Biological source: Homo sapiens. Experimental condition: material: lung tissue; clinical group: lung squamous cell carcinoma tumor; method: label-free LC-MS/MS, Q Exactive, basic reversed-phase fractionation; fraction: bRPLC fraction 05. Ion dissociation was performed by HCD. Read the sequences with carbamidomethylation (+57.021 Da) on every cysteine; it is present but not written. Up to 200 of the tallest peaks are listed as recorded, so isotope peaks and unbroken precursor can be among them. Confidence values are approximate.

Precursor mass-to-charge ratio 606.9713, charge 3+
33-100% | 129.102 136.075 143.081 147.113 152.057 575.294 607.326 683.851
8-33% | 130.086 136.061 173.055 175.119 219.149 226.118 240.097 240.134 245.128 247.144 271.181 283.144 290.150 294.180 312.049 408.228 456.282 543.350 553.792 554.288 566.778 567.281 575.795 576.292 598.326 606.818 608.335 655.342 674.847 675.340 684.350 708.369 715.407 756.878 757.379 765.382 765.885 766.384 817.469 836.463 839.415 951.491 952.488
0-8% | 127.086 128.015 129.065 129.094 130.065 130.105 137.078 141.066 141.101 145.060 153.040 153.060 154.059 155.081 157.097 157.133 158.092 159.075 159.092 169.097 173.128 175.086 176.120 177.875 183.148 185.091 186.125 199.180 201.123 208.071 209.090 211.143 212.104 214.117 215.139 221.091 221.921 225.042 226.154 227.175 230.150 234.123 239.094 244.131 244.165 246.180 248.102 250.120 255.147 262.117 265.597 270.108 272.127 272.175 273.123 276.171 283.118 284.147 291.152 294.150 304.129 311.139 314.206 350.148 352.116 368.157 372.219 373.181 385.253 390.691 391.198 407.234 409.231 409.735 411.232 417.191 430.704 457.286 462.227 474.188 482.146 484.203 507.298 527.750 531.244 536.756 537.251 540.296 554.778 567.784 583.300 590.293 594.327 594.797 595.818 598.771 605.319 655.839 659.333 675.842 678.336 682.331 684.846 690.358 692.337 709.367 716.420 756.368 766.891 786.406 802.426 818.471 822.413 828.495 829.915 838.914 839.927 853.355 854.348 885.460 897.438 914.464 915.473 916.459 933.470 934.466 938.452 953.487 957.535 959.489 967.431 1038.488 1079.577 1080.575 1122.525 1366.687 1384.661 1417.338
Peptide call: [Carbamyl]-VFYGTEKDKNSVNFK
Confidence: 0.99
Lower-ranked matches: none found
Theoretical neutral mass: 1817.8948 Da; Mass error: -1.5 ppm; From protein: X-ray repair cross-complementing protein 6 (XRCC6, P12956); Precursor neutral mass: 1817.892 Da; Order taken from the database: T5-E6
Assigned peaks:
mz,ion
147.113,y_1 +K
294.180,y_2 +F
408.228,y_3 +N
507.298,y_4 +V
594.327,y_5 +S
708.369,y_6 +N
836.463,y_7 +K
951.491,y_8 +D
1079.577,y_9 +K
540.296,y_9^2+
655.342,y_11^2+ +TE
1366.687,y_12 +G
683.851,y_12^2+
765.382,y_13^2+ +Y
838.914,y_14^2+ +F
143.081,b_1 +[Carbamyl]-V
290.150,b_2 +F
129.102,y_1-H2O
130.086,y_1-NH3
276.171,y_2-H2O
391.198,y_3-NH3
690.358,y_6-H2O
933.470,y_8-H2O
934.466,y_8-NH3
595.818,y_10-H2O^2+
674.847,y_12-H2O^2+
675.340,y_12-NH3^2+
756.878,y_13-NH3^2+
829.915,y_14-H2O^2+
136.075,imm. Y
130.105,y_1-H2O M+1
137.078,imm. Y M+1
291.152,b_2 M+1
409.231,y_3 M+1
655.839,y_11^2+ M+1
675.842,y_12-NH3^2+ M+1
684.350,y_12^2+ M+1
684.846,y_12^2+ M+2
709.367,y_6 M+1
757.379,y_13-NH3^2+ M+1
765.885,y_13^2+ M+1
766.384,y_13^2+ M+2
766.891,y_13^2+ M+3
952.488,y_8 M+1
953.487,y_8 M+2
1080.575,y_9 M+1